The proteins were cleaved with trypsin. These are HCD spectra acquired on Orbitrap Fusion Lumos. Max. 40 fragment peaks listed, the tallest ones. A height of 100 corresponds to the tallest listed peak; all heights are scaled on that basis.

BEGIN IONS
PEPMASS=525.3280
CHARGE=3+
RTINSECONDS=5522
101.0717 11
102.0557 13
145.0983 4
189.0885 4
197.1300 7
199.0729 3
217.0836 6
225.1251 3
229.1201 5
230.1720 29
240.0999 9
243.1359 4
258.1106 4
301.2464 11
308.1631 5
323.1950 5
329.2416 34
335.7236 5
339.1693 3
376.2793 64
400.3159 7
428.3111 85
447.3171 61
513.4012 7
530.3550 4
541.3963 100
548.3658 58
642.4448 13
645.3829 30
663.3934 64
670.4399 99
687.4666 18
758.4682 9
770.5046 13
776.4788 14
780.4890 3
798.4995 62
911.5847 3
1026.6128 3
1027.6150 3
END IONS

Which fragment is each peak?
{"376.28": "y_1", "447.32": "y_2", "548.37": "y_3", "663.39": "y_4", "776.48": "y_5", "329.24": "b_1", "428.31": "b_2", "541.40": "b_3", "670.44": "b_4", "798.50": "b_5", "911.58": "b_6", "1026.61": "b_7", "530.36": "y_3-H2O", "645.38": "y_4-H2O", "323.20": "y_4-H2O^2", "758.47": "y_5-H2O", "780.49": "b_5-H2O", "301.25": "a_1", "400.32": "a_2", "513.40": "a_3", "642.44": "a_4", "770.50": "a_5", "189.09": "internal DT-CO", "199.07": "internal DT-H2O", "217.08": "internal DT", "225.13": "internal LE-H2O", "229.12": "internal LD", "240.10": "internal EQ-H2O", "243.14": "internal LE", "258.11": "internal EQ", "101.07": "imm Q", "102.06": "imm E", "230.17": "intact tag", "1027.62": "b_7 13C"}

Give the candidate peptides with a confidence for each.
(+229.16)-VVLEQLDTAK(+229.16)
ID confidence: 99%
Also possible: none close